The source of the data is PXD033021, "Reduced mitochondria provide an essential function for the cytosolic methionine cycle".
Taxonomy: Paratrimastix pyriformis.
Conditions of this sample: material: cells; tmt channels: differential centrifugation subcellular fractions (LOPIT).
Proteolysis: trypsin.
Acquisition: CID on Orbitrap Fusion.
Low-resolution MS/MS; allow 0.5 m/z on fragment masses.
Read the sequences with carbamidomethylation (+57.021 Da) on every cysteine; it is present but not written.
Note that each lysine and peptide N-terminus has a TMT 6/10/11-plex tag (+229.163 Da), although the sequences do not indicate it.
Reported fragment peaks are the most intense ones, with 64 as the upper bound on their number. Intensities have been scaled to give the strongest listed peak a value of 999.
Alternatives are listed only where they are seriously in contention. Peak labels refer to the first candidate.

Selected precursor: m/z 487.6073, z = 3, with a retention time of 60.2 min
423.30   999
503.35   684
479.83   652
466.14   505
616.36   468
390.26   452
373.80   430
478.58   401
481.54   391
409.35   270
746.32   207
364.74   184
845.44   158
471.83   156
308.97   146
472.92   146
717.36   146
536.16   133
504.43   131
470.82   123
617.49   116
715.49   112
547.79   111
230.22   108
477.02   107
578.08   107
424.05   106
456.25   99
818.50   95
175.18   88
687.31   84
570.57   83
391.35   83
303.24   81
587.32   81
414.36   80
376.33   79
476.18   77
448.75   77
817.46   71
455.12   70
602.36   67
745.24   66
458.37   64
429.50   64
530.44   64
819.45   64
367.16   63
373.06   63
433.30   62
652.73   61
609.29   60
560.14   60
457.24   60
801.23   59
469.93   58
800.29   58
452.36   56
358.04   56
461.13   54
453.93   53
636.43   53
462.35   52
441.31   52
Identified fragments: 175.18 [y1 +R], 303.24 [y2 +Q], 390.26 [y3 +S], 503.35 [y4 +I], 616.36 [y5 +L], 308.97 [y5^2+], 715.49 [y6 +V], 466.14 [y8^2+ +SE], 547.79 [y9^2+ +Y], 367.16 [b1 +H], 530.44 [b2 +Y], 746.32 [b4 +SE], 373.80 [b4^2+], 845.44 [b5 +V], 479.83 [b6^2+ +L], 470.82 [b6-18^2+], 481.54 [parent-18^3+], 391.35 [y3 isotope], 504.43 [y4 isotope], 617.49 [y5 isotope]
Candidates, best first:
#1 HYSEVLISQR (high)
Mods: only the fixed ones
Elemental formula: C62[13C]4H106N17[15N]O19
Monoisotopic mass: 1459.7986 Da
Bond coverage: 8 of 9
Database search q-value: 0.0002
From protein: COP9 signalosome complex subunit 3 (PAPYR_5380, A0ABQ8ULM5)
Location: 101-110
Species: Paratrimastix pyriformis
Stretches of unproven order: S3-E4